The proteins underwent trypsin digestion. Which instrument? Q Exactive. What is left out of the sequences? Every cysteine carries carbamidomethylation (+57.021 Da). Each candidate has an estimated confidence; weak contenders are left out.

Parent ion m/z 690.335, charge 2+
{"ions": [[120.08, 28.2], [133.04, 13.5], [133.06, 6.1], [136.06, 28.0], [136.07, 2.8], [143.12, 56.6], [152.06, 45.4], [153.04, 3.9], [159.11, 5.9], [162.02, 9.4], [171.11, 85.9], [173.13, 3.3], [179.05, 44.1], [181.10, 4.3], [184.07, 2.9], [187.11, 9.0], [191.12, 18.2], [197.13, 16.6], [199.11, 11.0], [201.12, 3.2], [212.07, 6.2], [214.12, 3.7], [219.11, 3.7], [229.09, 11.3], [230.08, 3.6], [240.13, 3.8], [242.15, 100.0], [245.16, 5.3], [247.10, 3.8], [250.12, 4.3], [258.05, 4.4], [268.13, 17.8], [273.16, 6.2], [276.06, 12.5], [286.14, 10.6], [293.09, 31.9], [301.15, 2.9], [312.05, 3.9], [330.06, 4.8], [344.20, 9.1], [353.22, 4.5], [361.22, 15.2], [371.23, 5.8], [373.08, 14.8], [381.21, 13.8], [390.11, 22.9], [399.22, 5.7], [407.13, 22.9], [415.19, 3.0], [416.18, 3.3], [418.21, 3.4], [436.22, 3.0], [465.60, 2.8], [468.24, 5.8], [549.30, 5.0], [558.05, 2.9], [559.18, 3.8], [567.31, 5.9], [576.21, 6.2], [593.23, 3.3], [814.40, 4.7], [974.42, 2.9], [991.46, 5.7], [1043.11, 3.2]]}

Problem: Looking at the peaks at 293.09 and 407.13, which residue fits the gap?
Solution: Peak-to-peak difference 114.04; matches asparagine (N), residue mass 114.04.

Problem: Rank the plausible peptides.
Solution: {"GIAFPTSISVNNC": "99%"}

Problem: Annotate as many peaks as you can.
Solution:
- y1 +C, 179.05
- y2 +N, 293.09
- y3 +N, 407.13
- y5 +SV, 593.23
- y9, 991.46
- b2 +GI, 171.11
- b3 +A, 242.15
- y2-NH3, 276.06
- y3-NH3, 390.11
- y5-NH3, 576.21
- y9-NH3, 974.42
- a2, 143.12
- int(SV-CO), 159.11
- int(SI-CO), 173.13
- int(PT-H2O), 181.10
- int(SV), 187.11
- int(AF-CO), 191.12
- int(PT), 199.11
- int(SI), 201.12
- int(VN), 214.12
- int(AF), 219.11
- int(NN), 229.09
- int(PTS-H2O), 268.13
- int(PTS), 286.14
- int(SVN), 301.15
- int(PTSI), 399.22
- int(SVNN), 415.19
- imm. F, 120.08
- imm. C(cam), 133.04

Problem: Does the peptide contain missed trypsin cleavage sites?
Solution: None present.

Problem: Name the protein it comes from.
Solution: Proliferation-associated protein 2G4 (Pa2g4, P50580), residues 73 to 85.

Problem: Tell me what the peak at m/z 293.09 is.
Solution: At m/z 293.09: y2, corresponding to the last 2 residues (NC), charge 1+.